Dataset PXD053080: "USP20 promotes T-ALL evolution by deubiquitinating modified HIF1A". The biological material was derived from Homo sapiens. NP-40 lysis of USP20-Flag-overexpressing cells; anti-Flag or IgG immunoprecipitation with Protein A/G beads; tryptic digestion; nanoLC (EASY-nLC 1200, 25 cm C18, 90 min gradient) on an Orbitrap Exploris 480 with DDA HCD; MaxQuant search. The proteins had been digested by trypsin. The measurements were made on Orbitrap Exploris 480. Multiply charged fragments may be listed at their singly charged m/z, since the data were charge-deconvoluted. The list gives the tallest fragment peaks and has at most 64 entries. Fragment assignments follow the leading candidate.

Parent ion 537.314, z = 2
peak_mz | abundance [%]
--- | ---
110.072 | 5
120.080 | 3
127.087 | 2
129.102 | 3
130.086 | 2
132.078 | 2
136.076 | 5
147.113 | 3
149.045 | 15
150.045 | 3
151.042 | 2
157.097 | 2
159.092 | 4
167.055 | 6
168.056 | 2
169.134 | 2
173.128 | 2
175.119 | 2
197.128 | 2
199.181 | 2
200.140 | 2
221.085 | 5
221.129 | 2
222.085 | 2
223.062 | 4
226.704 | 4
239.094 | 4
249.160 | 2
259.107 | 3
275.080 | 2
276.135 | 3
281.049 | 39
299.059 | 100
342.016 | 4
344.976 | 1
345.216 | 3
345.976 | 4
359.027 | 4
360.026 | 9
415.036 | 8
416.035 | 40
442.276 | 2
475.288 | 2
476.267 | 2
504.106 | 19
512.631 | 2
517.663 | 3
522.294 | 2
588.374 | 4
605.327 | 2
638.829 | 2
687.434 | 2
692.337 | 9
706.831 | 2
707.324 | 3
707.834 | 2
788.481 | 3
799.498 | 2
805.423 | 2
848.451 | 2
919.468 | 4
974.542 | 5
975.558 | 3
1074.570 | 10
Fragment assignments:
ion	m/z
y1	147.113
y4	475.288
y5	588.374
y6	687.434
y7	788.481
y9	974.542
b2	157.097
y1-NH3	130.086
a2	129.102
Interpretation: VGETVLSLQK - 0.90
Molecular formula: C47H84N12O16 | Backbone bonds with an ion: 7 of 9 | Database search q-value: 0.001 | From protein: Splicing factor 3B subunit 3 (SF3B3, Q15393) | Organism: Homo sapiens | Observed mass: 1072.613 Da | Peptide ends: one end was not made by the enzyme